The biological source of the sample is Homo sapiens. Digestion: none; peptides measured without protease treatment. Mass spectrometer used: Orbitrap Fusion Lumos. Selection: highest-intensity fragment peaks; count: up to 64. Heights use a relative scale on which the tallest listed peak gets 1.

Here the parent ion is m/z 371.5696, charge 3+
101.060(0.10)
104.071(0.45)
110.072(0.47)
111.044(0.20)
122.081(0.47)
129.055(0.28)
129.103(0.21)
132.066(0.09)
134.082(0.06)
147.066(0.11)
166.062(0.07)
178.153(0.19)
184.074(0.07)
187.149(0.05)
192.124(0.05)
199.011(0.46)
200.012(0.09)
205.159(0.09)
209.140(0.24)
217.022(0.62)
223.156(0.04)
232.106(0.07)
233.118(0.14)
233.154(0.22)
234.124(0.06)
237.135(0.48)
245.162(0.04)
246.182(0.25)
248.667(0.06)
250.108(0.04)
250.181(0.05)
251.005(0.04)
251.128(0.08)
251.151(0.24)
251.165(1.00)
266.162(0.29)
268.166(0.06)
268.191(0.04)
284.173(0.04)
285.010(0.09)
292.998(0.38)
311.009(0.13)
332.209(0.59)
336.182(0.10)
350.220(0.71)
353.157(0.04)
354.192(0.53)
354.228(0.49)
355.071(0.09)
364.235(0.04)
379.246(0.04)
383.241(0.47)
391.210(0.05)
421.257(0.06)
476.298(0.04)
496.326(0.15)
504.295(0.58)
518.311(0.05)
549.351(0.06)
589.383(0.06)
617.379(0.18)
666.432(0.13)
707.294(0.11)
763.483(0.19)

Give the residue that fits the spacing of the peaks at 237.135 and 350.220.
The difference is 113.085, which corresponds to leucine or isoleucine (L/I), residue mass 113.084.

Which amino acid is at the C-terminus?
It is valine (V).

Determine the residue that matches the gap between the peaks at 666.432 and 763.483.
The gap equals 97.051 and corresponds to proline (P), which has a residue mass of 97.053.

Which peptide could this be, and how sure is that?
HVLPGLIHKV, very strong, 99%

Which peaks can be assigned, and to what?
  110.072 imm. H
  192.124 y3++
  209.140 a2
  237.135 b2
  246.182 y2
  248.667 y4++
  268.166 internal-LPG
  332.209 b3-H2O
  350.220 b3
  364.235 internal-LIH
  379.246 internal-IHK
  383.241 y3
  421.257 internal-GLIH
  476.298 a5
  496.326 y4
  504.295 b5
  518.311 internal-PGLIH
  589.383 a6
  617.379 b6
  666.432 y6
  763.483 y7

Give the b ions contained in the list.
b2, b3, b5 and b6.

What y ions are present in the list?
y2, y3, y4, y6 and y7.